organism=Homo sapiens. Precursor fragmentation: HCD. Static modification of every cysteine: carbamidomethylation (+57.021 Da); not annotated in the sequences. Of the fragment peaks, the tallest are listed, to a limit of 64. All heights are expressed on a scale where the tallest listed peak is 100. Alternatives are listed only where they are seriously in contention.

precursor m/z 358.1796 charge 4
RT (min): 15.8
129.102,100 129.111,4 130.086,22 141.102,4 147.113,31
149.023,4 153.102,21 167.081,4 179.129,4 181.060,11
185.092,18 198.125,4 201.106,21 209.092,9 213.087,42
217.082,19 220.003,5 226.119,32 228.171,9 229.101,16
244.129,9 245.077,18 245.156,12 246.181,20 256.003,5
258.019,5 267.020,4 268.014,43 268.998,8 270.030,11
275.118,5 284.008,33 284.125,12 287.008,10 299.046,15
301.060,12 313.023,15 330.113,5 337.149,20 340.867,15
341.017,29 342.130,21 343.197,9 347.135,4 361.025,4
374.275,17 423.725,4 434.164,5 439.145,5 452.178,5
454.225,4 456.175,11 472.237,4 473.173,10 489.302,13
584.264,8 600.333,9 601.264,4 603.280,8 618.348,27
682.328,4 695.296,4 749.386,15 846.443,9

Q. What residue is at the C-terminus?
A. The residue is lysine (K).

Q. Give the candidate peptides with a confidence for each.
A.
* PDENKPMEDKVK [99%]

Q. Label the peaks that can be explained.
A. y1-H2O (129.102), y1-NH3 (130.086), y1 (147.113), y3-NH3 2+ (179.129), a2 (185.092), b2 (213.087), y2-H2O (228.171), y4 2+ (245.156), y2 (246.181), b5-NH3 2+ (284.125), b3 (342.130), internal DKV (343.197), y3 (374.275), y7 2+ (423.725), b4-NH3 (439.145), b4 (456.175), internal EDKV (472.237), internal PMED (473.173), y4 (489.302), b5 (584.264), y5-H2O (600.333), internal PMEDK (601.264), y5 (618.348), y6 (749.386), y7 (846.443)

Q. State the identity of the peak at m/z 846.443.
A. m/z 846.443 is labelled y7, which refers to the last 7 residues (PMEDKVK), charge 1+.

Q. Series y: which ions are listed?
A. y1, y2, y3, y4, y5, y6 and y7.

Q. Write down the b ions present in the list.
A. b2, b3, b4 and b5.

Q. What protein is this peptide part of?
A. Calpastatin (CAST, P20810), residues 585 to 596.